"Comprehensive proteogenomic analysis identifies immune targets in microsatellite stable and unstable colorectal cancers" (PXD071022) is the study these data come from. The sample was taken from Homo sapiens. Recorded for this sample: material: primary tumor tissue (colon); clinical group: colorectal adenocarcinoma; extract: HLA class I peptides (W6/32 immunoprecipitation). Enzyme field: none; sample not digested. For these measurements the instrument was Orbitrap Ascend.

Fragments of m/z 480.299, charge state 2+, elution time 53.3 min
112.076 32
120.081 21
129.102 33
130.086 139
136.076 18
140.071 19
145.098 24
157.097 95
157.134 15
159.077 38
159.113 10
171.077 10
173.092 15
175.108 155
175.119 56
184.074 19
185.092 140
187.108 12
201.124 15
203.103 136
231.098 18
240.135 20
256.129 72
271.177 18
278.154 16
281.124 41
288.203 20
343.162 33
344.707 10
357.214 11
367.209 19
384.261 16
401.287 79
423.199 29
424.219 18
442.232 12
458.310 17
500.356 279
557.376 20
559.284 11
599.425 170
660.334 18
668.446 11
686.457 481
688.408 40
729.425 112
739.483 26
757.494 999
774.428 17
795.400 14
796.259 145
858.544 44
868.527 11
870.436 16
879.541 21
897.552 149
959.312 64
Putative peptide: TTASVVIIR
Conf.: 0.99
Modified residues: none | Molecular formula: C42H78N12O13 | Calculated monoisotopic mass: 958.5811 Da | Intensity explained: 70% | Backbone bonds with an ion: 8 of 8 | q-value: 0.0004 | Protein: Protein phosphatase 1D (PPM1D, O15297) | Organism: Homo sapiens | Observed mass: 958.583 Da
Explained peaks: {"y7": 757.494, "y6": 686.457, "y4": 500.356, "y5": 599.425, "a2": 175.108, "b2-H2O": 185.092, "b2": 203.103, "y3": 401.287, "b3-H2O": 256.129, "y1": 175.119, "y8": 858.544, "internal-AS": 159.077, "b4-H2O": 343.162, "y7-H2O": 739.483, "internal-TA-CO": 145.098, "y2": 288.203, "y2-NH3": 271.177, "y3-NH3": 384.261, "internal-TA": 173.092, "b5-H2O": 442.232, "internal-SV": 187.108, "internal-ASVV": 357.214, "y6-H2O": 668.446, "internal-SV-CO": 159.113}